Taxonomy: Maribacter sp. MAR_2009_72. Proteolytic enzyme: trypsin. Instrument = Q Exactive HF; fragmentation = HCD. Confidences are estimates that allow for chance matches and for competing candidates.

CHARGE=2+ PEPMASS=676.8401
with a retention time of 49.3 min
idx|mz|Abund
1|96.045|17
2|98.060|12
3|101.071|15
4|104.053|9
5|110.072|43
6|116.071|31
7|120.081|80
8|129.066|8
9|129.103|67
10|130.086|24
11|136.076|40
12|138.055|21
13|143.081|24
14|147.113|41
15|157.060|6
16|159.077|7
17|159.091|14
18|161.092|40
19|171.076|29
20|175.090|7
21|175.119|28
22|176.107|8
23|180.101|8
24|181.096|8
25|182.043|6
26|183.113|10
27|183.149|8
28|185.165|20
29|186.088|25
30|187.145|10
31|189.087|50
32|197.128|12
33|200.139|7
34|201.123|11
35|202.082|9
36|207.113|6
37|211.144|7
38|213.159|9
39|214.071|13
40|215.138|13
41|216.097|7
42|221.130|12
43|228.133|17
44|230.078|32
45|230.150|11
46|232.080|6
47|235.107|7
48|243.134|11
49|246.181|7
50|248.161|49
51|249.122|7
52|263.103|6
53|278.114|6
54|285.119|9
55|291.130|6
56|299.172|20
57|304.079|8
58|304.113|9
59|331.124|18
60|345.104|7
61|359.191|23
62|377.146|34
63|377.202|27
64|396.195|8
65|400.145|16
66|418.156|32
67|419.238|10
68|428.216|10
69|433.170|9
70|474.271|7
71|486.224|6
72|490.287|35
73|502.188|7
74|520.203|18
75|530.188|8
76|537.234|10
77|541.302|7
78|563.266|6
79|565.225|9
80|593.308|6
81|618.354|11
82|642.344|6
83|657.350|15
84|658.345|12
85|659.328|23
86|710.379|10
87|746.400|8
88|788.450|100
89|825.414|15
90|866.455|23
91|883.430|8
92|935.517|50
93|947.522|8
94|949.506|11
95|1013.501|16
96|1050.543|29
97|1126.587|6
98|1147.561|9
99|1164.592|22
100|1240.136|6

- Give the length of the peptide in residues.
  12 amino acid residues.

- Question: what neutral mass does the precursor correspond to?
  1351.666 Da; that is (m/z − 1.00728) times 2.

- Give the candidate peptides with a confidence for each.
  STNDFIGQIETK
Conf.: confident, 99%

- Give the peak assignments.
  * 101.071 = imm(Q)
* 120.081 = imm(F)
* 129.103 = y1-H2O
* 130.086 = y1-NH3
* 147.113 = y1
* 161.092 = a2
* 171.076 = b2-H2O
* 186.088 = GQ internal
* 189.087 = b2
* 202.082 = ND-CO internal
* 215.138 = IE-CO internal
* 216.097 = TN internal
* 230.078 = ND internal
* 230.150 = y2-H2O
* 235.107 = DF-CO internal
* 243.134 = IE internal
* 248.161 = y2
* 263.103 = DF internal
* 285.119 = b3-H2O
* 299.172 = IGQ internal
* 331.124 = TND internal
* 359.191 = y3-H2O
* 377.146 = NDF internal
* 377.202 = y3
* 400.145 = b4-H2O
* 418.156 = b4
* 428.216 = GQIE internal
* 490.287 = y4
* 537.234 = a5
* 565.225 = b5
* 618.354 = y5
* 657.350 = y6-H2O
* 658.345 = y6-NH3
* 788.450 = y7
* 935.517 = y8
* 1050.543 = y9
* 1147.561 = y10-NH3
* 1164.592 = y10

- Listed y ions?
  y1, y2, y3, y4, y5, y7, y8, y9 and y10.

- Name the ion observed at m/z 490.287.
  The m/z 490.287 peak is y4, meaning the last 4 residues (IETK), charge 1+.